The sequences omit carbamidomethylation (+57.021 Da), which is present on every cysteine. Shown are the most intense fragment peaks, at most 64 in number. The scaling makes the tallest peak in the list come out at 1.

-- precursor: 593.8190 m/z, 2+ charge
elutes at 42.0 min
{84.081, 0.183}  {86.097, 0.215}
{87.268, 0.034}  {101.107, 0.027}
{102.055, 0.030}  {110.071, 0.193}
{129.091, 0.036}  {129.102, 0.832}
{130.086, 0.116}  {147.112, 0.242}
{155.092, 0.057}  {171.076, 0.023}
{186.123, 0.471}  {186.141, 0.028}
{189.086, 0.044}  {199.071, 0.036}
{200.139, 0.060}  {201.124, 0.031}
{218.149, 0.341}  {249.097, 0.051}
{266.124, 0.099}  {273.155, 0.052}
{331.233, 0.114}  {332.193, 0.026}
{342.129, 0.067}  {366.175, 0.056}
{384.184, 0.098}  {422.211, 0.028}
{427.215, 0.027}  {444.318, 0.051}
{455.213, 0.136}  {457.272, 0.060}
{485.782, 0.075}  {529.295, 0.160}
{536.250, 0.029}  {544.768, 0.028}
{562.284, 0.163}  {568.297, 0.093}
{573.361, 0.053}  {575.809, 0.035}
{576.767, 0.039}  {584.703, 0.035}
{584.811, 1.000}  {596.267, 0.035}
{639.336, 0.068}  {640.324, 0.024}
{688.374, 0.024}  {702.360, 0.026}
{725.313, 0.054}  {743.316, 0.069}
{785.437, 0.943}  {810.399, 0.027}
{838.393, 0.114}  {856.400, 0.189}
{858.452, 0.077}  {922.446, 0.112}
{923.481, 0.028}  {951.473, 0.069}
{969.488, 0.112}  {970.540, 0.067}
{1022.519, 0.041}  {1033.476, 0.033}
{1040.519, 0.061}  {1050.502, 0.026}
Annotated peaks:
84.081,K-NH3 immonium
86.097,L/I immonium
101.107,K immonium
102.055,a1
129.102,y1-H2O
130.086,y1-NH3
147.112,y1
186.123,GK internal
189.086,a2
199.071,b2-H2O
200.139,y2-H2O
201.124,y2-NH3
218.149,y2
273.155,SGK internal
331.233,y3
342.129,PDE internal
384.184,b4-H2O
444.318,y4
455.213,PDEI internal
457.272,y8++
485.782,y9++
529.295,y10++
568.297,PDEII internal
573.361,y5
584.811,precursor-H2O++
596.267,b6-H2O
639.336,PDEIIA internal
725.313,b7-H2O
743.316,b7
785.437,y7
838.393,b8-H2O
856.400,b8
951.473,b9-H2O
969.488,b9
1022.519,b10-H2O
1040.519,b10
Proposed sequence: ESGKPDEIIAK
Confidence in the match: almost certain, 99%
Mods: none | Molecular formula: C51H87N13O19 | Error: -0.6 ppm | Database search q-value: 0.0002 | Source protein: Elongation factor Ts (tsf, A0A9E4P3X6) | Position in protein: 216-226 | Precursor neutral mass: 1185.623 Da

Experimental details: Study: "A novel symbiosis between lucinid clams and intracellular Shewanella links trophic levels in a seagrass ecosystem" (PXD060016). Sample conditions: organism: Loripes orbiculatus with symbionts (Candidatus Thiodiazotropha taylori, Shewanella sp.); material: gill tissue; setting: intertidal seagrass sediment. The proteins had been digested by trypsin. Instrument used: Q Exactive HF. Fragmentation used: HCD.